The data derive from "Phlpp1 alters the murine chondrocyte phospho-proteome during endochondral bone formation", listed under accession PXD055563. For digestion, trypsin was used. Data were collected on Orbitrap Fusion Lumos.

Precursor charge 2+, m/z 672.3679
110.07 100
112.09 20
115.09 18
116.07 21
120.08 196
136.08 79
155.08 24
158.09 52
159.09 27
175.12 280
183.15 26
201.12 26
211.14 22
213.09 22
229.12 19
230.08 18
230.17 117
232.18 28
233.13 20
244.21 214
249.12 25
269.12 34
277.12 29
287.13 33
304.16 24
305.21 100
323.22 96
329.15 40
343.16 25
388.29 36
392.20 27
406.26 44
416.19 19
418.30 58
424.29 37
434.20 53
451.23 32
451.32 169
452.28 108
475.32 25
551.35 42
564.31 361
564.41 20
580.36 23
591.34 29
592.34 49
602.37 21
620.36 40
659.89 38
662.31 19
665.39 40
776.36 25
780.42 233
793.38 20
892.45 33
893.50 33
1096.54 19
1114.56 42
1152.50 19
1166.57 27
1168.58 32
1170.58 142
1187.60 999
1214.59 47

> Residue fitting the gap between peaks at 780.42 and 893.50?
Observed 113.08, residue mass 113.08, matched to leucine or isoleucine (L/I).

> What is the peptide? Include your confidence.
{"(tmtpro)-FVNDIFER": 0.99}

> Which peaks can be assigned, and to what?
564.31 y_4; 175.12 y_1; 780.42 b_4; 120.08 immonium F; 452.28 b_1; 305.21 tag ion; 434.20 y_3-NH3; 158.09 y_1-NH3; 551.35 b_2; 329.15 internal VND; 665.39 b_3; 424.29 a_1; 287.13 y_2-NH3; 893.50 b_5; 892.45 y_7; 451.23 y_3; 343.16 internal NDI; 776.36 y_6-NH3; 304.16 y_2; 112.09 immonium R-NH3; 793.38 y_6; 662.31 y_5-NH3

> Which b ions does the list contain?
b1, b2, b3, b4 and b5.

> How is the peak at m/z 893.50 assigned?
The peak at m/z 893.50 is b_5: the first 5 residues (FVNDI), charge 1+.

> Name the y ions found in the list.
y1, y2, y3, y4, y6 and y7.